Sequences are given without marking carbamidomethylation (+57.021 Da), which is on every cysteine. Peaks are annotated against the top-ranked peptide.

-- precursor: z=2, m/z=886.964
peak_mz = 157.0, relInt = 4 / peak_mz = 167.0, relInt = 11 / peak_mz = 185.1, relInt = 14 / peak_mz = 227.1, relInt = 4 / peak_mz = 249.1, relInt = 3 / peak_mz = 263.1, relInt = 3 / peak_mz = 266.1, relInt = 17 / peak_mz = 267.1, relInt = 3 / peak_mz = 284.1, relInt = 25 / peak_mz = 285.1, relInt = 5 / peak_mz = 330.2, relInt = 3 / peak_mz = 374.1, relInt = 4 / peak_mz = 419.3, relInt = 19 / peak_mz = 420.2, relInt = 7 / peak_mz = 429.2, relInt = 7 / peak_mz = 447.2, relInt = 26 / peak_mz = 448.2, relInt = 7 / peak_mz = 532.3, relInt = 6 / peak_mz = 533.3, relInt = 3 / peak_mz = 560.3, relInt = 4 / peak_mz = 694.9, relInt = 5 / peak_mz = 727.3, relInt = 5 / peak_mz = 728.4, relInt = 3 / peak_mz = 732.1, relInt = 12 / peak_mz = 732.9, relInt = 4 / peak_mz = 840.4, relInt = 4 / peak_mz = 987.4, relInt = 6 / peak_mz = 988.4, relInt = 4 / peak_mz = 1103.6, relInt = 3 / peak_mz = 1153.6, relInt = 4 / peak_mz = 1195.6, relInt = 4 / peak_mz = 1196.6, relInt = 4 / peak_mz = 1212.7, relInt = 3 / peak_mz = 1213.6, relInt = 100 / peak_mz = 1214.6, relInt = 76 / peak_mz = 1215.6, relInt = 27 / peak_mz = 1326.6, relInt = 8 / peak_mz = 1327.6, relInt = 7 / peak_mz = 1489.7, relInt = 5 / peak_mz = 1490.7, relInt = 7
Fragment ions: nothing assigned
Sequence: unassigned
Neutral mass: 1771.913 Da

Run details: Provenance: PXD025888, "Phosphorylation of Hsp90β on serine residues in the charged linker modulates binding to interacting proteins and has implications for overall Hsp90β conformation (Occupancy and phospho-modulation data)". The biological source of the sample is Homo sapiens. Acquired on Orbitrap Fusion. MS2 resolution: low (0.5 m/z tolerance).